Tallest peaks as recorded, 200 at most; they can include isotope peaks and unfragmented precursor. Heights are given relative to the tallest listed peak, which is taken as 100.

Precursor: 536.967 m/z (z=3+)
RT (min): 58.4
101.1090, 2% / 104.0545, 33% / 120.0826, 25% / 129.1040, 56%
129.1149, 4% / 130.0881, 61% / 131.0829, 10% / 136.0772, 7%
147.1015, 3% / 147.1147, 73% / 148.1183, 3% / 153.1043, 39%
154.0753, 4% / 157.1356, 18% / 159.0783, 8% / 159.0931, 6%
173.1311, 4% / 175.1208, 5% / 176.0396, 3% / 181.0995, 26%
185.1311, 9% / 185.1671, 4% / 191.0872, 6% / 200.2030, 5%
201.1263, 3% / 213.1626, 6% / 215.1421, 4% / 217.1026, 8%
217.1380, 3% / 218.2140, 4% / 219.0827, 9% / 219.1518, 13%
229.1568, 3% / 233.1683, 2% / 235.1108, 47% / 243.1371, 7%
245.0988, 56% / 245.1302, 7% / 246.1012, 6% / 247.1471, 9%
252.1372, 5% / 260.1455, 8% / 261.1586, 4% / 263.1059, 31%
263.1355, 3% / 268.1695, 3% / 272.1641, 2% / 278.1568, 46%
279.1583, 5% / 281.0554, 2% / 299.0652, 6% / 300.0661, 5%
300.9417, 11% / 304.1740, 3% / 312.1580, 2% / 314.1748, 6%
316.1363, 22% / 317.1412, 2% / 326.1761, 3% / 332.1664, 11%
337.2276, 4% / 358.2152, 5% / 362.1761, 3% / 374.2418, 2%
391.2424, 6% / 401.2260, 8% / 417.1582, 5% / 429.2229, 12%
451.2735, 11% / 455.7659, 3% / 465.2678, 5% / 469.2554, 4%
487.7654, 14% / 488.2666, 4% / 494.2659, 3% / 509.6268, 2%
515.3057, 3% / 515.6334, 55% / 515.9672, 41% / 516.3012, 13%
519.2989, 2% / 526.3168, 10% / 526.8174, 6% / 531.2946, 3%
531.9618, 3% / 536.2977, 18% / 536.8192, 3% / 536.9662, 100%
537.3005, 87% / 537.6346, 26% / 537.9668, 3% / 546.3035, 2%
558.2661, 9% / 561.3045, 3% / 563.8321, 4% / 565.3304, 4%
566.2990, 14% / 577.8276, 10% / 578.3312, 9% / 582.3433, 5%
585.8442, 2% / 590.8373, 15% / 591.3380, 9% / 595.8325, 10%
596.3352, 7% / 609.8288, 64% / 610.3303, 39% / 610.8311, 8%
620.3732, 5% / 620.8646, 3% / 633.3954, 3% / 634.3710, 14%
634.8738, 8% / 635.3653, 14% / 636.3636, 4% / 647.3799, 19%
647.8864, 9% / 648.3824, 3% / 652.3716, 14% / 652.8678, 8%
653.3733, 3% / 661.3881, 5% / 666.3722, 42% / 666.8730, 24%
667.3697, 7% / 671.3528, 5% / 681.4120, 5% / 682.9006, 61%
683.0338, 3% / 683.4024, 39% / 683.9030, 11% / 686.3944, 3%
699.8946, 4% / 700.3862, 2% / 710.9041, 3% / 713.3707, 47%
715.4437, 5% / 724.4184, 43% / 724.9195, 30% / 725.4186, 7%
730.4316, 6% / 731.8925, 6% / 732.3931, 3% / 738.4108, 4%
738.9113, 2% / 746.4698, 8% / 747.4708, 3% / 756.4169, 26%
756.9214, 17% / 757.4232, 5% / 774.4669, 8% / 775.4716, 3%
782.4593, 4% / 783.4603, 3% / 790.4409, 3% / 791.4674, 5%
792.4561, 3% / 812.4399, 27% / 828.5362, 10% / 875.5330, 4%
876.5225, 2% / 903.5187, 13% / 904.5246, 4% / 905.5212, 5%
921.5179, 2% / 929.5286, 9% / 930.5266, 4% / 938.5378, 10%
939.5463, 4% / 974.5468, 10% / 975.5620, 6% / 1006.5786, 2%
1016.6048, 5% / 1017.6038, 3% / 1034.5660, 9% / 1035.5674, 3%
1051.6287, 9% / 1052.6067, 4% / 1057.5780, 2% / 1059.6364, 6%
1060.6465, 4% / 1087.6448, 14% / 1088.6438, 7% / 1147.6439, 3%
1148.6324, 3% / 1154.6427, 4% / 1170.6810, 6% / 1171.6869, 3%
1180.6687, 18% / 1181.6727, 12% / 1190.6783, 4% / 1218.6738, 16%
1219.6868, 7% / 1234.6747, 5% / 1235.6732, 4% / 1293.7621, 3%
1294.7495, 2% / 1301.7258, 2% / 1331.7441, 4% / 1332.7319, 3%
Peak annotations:
ion	m/z
y1 +K	147.1147
y2 +M	278.1568
y3 +I	391.2424
y5 +PF	635.3653
y6 +R	791.4674
y7 +F	938.5378
y8 +L	1051.6287
y8^2	526.3168
y9 +E	1180.6687
y9^2	590.8373
y10 +I	1293.7621
y10^2	647.3799
y11^2 +A	682.9006
y12^2 +M[Oxidation]	756.4169
b2 +PM[Oxidation]	245.0988
b3 +A	316.1363
b4 +I	429.2229
b5 +E	558.2661
b6 +L	671.3528
b8^2 +FR	487.7654
b10^2 +PF	609.8288
b11 +I	1331.7441
b11^2	666.3722
b12^2 +M	731.8925
y1-H2O	129.1040
y1-NH3	130.0881
y2-H2O	260.1455
y7-NH3	921.5179
y12-CH4SO^2	724.4184
b2-CH4SO	181.0995
b3-CH4SO	252.1372
b5-CH4SO	494.2659
b10-CH4SO	1154.6427
a2	217.1026
a4	401.2260
precursor-CH4SO^3	515.6334
precursor-NH3^3	531.2946
precursor^3	536.9662
int AI-CO	157.1356
int AI	185.1311
int M[Oxidation]A-CO	191.0872
int IE-CO	215.1421
int PF-CO	217.1380
int M[Oxidation]A	219.0827
int IE	243.1371
int PF	245.1302
int AIE	314.1748
int M[Oxidation]AI	332.1664
int PFI	358.2152
imm. K	101.1090
imm. M	104.0545
imm. F	120.0826
imm. R	129.1149
y1 13C	148.1183
b2 13C	246.1012
y2 13C	279.1583
b3 13C	317.1412
b8^2 13C	488.2666
precursor-CH4SO^3 13C	515.9672
precursor-CH4SO^3 13C2	516.3012
y8^2 13C	526.8174
precursor^3 13C	537.3005
precursor^3 13C2	537.6346
precursor^3 13C3	537.9668
y9^2 13C	591.3380
b10^2 13C	610.3303
b10^2 13C2	610.8311
y5 13C	636.3636
y10^2 13C	647.8864
y10^2 13C2	648.3824
b11^2 13C	666.8730
b11^2 13C2	667.3697
y11^2 13C	683.4024
y11^2 13C2	683.9030
y12-CH4SO^2 13C	724.9195
y12-CH4SO^2 13C2	725.4186
b12^2 13C	732.3931
y12^2 13C	756.9214
y12^2 13C2	757.4232
y7 13C	939.5463
y9 13C	1181.6727
Plausible peptides:
1. PM[Oxidation]AIELFRPFIMK	firm, 99%
Calculated monoisotopic mass: 1607.8568 Da
Intensity explained: 66%
Bonds covered: 11 of 12
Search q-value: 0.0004

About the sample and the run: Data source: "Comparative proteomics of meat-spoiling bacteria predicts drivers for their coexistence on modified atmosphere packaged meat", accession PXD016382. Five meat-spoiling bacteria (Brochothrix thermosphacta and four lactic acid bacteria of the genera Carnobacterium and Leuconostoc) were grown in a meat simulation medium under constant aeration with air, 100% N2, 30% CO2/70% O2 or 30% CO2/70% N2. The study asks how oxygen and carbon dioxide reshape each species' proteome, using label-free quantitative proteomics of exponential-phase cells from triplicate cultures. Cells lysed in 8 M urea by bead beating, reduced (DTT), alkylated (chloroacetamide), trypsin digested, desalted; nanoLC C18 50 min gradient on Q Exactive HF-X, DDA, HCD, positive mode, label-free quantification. Recorded for this sample: material: bacterial cells; medium: meat simulation medium; time: exponential growth phase. The protease here was trypsin. The instrument in this experiment was Q Exactive HF-X; ions were fragmented by HCD.